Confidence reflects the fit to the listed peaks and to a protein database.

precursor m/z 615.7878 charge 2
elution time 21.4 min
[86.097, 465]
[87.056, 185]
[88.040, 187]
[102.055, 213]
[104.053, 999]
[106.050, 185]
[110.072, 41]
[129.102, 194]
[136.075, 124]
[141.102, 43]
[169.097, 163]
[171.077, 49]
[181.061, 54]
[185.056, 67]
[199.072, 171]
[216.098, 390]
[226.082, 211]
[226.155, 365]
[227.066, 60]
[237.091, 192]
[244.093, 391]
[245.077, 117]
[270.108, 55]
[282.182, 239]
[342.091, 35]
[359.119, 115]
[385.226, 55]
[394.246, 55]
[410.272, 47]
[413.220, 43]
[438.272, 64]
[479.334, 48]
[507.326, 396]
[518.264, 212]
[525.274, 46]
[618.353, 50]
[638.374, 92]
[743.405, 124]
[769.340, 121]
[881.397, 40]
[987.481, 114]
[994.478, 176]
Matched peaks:
y1: 106.050
y2: 237.091
y5: 518.264
y7: 743.405
y9: 987.481
b2: 244.093
b3: 359.119
b8: 881.397
b9: 994.478
y1-H2O: 88.040
b2-H2O: 226.082
b2-NH3: 227.066
b3-NH3: 342.091
a1: 87.056
a2: 216.098
PA-CO internal: 141.102
PA internal: 169.097
PK internal: 226.155
ED internal: 245.077
PAL internal: 282.182
PKPA internal: 394.246
KPAL internal: 410.272
PALM internal: 413.220
PKPAL internal: 507.326
immonium L/I: 86.097
immonium E: 102.055
immonium M: 104.053
Call: NEDEPKPALMS (very high)
Formula: C51H83N13O20S; Calculated monoisotopic mass: 1229.5598 Da; Precursor mass error: +1.0 ppm; Share of listed intensity explained: 82%; Bonds covered: 7 of 10; Termini: one end was not made by the enzyme; Residues the ladder does not order: N1-E2, P5-K6, P7-A8

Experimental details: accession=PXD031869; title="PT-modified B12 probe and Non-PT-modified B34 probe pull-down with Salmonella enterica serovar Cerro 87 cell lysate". The sample was prepared from Salmonella enterica subsp. enterica serovar Cerro. The sample: strain: Cerro 87; material: cell lysate pull-down; medium: LB; treatment: PT-modified DNA probe B12 pull-down. Digestion protease: trypsin. The spectra were recorded on Q Exactive.